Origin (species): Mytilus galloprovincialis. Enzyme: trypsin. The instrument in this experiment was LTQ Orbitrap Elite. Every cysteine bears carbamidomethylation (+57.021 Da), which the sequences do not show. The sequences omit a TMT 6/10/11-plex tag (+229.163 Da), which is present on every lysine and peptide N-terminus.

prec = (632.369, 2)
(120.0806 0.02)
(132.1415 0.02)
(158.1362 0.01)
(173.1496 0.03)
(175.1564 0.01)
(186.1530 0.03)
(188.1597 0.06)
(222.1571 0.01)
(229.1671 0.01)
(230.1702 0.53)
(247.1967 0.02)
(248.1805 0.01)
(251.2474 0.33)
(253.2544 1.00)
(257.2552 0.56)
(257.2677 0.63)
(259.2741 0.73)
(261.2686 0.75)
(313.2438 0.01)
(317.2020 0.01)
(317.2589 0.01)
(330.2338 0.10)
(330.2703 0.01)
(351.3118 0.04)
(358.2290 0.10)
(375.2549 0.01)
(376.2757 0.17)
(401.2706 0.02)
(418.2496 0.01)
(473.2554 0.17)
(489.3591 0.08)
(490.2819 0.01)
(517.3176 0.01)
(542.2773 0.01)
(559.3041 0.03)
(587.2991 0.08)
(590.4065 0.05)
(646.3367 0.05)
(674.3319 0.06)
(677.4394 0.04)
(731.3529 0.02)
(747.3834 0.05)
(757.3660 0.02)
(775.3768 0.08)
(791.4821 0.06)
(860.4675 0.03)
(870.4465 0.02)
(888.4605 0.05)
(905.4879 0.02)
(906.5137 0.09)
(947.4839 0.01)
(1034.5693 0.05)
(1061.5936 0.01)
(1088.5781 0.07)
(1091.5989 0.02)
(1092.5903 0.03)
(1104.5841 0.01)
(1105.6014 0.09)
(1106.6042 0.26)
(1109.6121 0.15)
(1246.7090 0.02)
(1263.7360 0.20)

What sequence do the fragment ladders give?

Precursor record: m/z 632.369 | charge 2+ | neutral mass 1262.723 Da.

The y series is read from the C-terminus and starts from water plus a proton (19.018):
y1 376.2757: +357.2579 = K(+229.16)
y2 489.3591: +113.0834 = L/I
y3 590.4065: +101.0474 = T
y4 677.4394: +87.0329 = S
y5 791.4821: +114.0427 = N
y6 906.5137: +115.0316 = D
From the end of the y ladder to the whole peptide (MH+): 357.22 = Q with the terminal +229.16

b ladder (N-terminus first), start = proton (1.007):
b1 358.2290: +357.2217 = Q with the terminal +229.16
b2 473.2554: +115.0264 = D
b3 587.2991: +114.0437 = N
b4 674.3319: +87.0328 = S
b5 775.3768: +101.0449 = T
b6 888.4605: +113.0837 = L/I
Mass difference, last b ion to MH+ minus H2O: 357.26 = K(+229.16)

Result: QDNSTLK, 1262.724 Da (calculated). Caveat: nothing in these steps tells L from I.

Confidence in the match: firm
Matched peaks:
- whole tag, 230.1702
- a1, 330.2338
- b1, 358.2290
- y1, 376.2757
- b2, 473.2554
- y2, 489.3591
- a3, 559.3041
- b3, 587.2991
- y3, 590.4065
- a4, 646.3367
- b4, 674.3319
- y4, 677.4394
- a5, 747.3834
- b5-H2O, 757.3660
- b5, 775.3768
- y5, 791.4821
- a6, 860.4675
- b6-H2O, 870.4465
- b6, 888.4605
- y6, 906.5137
- precursor, 1263.7360